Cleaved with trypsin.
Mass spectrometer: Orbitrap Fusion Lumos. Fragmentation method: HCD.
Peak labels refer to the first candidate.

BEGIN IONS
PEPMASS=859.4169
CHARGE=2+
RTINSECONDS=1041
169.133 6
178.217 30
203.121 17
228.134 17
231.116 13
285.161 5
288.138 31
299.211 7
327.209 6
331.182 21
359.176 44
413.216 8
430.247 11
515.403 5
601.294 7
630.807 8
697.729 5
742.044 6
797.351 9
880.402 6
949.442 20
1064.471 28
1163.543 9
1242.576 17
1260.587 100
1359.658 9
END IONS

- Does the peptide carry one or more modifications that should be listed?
  None to report.

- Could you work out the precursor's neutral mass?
  Computed: 1716.819 Da. Method: (m/z − 1.00728) × 2.

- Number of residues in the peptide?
  It contains 16 residues.

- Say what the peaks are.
  1260.59 [y11]; 359.18 [b4]; 288.14 [b3]; 1064.47 [y9]; 331.18 [a4]; 949.44 [y8]; 1242.58 [y11-H2O]; 228.13 [int(VGA)]; 203.12 [a2]; 231.12 [b2]; 1359.66 [y12]; 1163.54 [y10]; 630.81 [y11²⁺]; 601.29 [y5]

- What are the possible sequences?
  MVGAVPVDGYQHTESK (0.99)

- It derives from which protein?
  Uncharacterized protein (I4F81_006699, A0ACC3C1X9, Pyropia yezoensis), residues 172 to 187.

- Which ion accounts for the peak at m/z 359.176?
  That's b4 at m/z 359.176, in other words the first 4 residues (MVGA), charge 1+.

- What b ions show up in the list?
  b2, b3 and b4.

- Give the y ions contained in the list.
  y5, y8, y9, y10, y11 and y12.